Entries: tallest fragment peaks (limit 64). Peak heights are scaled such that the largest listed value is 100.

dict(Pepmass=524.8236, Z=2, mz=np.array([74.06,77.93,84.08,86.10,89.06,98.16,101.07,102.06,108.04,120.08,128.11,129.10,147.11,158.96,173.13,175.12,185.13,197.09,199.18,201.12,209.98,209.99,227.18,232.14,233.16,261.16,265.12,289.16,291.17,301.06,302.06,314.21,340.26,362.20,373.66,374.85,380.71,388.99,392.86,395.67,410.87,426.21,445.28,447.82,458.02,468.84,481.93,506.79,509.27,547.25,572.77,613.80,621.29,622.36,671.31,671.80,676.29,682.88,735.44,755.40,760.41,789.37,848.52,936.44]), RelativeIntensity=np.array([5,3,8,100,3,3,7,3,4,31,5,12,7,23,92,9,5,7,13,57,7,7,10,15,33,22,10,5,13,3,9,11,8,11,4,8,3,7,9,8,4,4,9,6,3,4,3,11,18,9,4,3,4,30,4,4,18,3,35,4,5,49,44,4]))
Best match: TVILLFASGK (very strong)
Formula: C50H85N11O13
Mass error: -0.2 ppm
Intensity explained: 65%
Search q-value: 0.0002
From protein: TATA-box-binding protein (tbp, A0A2K5APE2)
Residues whose order the peaks leave open: T1-V2, S8-G9
Ion assignments: {"147.11": "y1", "291.17": "y3", "362.20": "y4", "509.27": "y5", "622.36": "y6", "735.44": "y7", "848.52": "y8", "201.12": "b2", "314.21": "b3", "129.10": "y1-H2O", "74.06": "a1", "173.13": "a2", "199.18": "int(IL-CO)", "227.18": "int(IL)", "233.16": "int(LF-CO)", "261.16": "int(LF)", "340.26": "int(ILL)", "445.28": "int(LLFA)", "84.08": "immonium K-NH3", "86.10": "immonium L/I", "120.08": "immonium F"}

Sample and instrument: Biological source: Candidatus Nitrosocaldus cavascurensis. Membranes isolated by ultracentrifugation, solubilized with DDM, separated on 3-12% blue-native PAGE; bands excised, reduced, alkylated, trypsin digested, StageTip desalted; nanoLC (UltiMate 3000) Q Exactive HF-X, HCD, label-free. The sample: material: cell membrane fraction; medium: freshwater medium with 1 mM ammonium chloride and 1 mM pyruvate; setting: bioreactor batch culture at 68 °C, pH 7.0; extract: n-dodecyl-beta-D-maltoside solubilized membrane proteins, blue-native PAGE gel bands. Proteolytic enzyme: trypsin. These are deconvoluted peaks, so an ion of higher charge, the precursor included, can appear at its 1+ m/z.